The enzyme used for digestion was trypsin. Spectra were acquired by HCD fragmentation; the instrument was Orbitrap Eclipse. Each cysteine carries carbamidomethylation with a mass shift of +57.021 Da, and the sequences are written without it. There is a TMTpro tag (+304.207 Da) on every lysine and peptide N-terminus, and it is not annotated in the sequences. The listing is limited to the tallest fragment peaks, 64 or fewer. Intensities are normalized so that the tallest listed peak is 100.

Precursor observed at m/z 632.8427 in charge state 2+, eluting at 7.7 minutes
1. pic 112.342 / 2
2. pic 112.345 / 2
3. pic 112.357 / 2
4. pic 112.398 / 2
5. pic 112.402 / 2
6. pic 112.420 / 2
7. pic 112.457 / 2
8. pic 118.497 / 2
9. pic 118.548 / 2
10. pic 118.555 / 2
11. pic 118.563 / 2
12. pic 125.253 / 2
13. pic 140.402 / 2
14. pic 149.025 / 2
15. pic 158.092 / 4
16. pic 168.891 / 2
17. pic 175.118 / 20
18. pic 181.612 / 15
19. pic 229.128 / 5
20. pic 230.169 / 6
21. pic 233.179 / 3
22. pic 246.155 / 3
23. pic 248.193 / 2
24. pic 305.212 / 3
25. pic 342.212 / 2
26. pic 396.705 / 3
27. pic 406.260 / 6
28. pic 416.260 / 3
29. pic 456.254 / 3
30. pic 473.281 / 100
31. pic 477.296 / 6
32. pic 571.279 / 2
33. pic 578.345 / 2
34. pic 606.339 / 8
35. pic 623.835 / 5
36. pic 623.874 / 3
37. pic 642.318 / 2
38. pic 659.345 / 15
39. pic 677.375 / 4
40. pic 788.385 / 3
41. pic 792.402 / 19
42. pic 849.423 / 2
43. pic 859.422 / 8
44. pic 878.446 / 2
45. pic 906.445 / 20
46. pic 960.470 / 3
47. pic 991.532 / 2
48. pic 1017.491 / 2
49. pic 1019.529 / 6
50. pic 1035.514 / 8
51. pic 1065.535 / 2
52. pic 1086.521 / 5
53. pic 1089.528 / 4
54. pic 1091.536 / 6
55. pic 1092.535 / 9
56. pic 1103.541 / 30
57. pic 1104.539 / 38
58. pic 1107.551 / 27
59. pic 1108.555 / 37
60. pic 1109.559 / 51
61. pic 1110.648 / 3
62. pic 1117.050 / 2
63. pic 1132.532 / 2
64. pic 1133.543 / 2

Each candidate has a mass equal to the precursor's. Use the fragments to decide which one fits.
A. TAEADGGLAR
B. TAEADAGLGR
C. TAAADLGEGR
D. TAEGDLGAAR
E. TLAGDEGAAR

TAEADGGLAR, listed as A.

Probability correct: 99%
Identified fragments: y5 473.28, b7 906.45, y1 175.12, b5 792.40, y7 659.35, y9 859.42, b3 606.34, b1 406.26, b8 1019.53, b2 477.30, y2-NH3 229.13, precursor-H2O^2 623.84, b4 677.38, y1-NH3 158.09, y2 246.16, y5-NH3 456.25, y8 788.39, y4 416.26, intact tag 305.21, y6-NH3 571.28, b6 849.42, a8 991.53, y3-NH3 342.21, a7 878.45, a3 578.35, y7-NH3 642.32